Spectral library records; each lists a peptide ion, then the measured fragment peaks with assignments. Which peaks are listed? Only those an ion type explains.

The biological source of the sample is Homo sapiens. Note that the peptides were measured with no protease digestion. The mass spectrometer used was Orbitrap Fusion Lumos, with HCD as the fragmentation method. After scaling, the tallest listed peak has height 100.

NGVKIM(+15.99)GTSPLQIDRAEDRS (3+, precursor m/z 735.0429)
172.072  26% b2
262.151  21% y2
271.140  49% b3
367.183  12% y6++
377.178  16% y3
512.320  20% b5
644.999  49% y17+++
693.851  10% y12++
713.711  100% parent-CH4SO+++
729.370  51% parent-NH3+++
733.359  9% y6
744.374  12% y13++
772.886  40% y14++
814.406  76% y15-CH4SO++
846.405  69% y15++
870.946  61% y16-CH4SO++
902.945  64% y16++
934.999  37% y17-CH4SO++
966.998  38% y17++
971.481  13% b18++
Estimated probability: 0.99

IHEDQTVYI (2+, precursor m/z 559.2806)
110.071  4% imm H
132.102  13% y1
136.076  100% imm Y
201.123  3% internal TV
251.150  7% b2
263.139  3% internal VY
295.165  60% y2
353.662  8% b6-H2O++
362.667  5% b6++
380.193  7% b3
382.135  4% internal HED
495.219  7% b4
510.195  5% internal HEDQ
623.278  10% b5
706.316  37% b6-H2O
724.327  29% b6
795.400  8% a7
805.385  32% b7-H2O
823.395  47% b7
958.465  3% a8
986.460  9% b8
Estimated probability: 0.99